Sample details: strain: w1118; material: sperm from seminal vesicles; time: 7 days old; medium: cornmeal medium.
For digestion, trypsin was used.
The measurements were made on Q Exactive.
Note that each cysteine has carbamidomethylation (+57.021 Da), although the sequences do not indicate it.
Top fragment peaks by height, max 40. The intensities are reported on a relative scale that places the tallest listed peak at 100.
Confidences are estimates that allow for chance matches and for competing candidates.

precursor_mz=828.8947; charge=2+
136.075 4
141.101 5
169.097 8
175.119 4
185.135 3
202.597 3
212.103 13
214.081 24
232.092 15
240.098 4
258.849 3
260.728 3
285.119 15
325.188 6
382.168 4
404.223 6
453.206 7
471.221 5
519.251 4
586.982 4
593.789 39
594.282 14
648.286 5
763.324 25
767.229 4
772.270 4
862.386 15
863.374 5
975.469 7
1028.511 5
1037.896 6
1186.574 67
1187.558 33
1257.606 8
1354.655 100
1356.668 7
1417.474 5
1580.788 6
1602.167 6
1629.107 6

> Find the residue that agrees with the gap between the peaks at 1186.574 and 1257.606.
The match is alanine (A): gap 71.032, residue mass 71.037.

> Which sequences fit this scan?
SGSAPAPNLVDEDSAAR (confidence 99%)

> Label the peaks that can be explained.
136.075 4 ?
141.101 5 int AP-CO
169.097 8 int AP
175.119 4 y1
185.135 3 ?
202.597 3 ?
212.103 13 int PN
214.081 24 b3-H2O
232.092 15 b3
240.098 4 ?
258.849 3 ?
260.728 3 ?
285.119 15 b4-H2O
325.188 6 int PNL
382.168 4 b5-H2O
404.223 6 y4
453.206 7 b6-H2O
471.221 5 b6
519.251 4 y5
586.982 4 ?
593.789 39 y11++
594.282 14 ?
648.286 5 y6
763.324 25 y7
767.229 4 ?
772.270 4 ?
862.386 15 y8
863.374 5 ?
975.469 7 y9
1028.511 5 ?
1037.896 6 ?
1186.574 67 y11
1187.558 33 ?
1257.606 8 y12
1354.655 100 y13
1356.668 7 ?
1417.474 5 ?
1580.788 6 ?
1602.167 6 ?
1629.107 6 ?

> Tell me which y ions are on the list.
y1, y4, y5, y6, y7, y8, y9, y11, y12 and y13.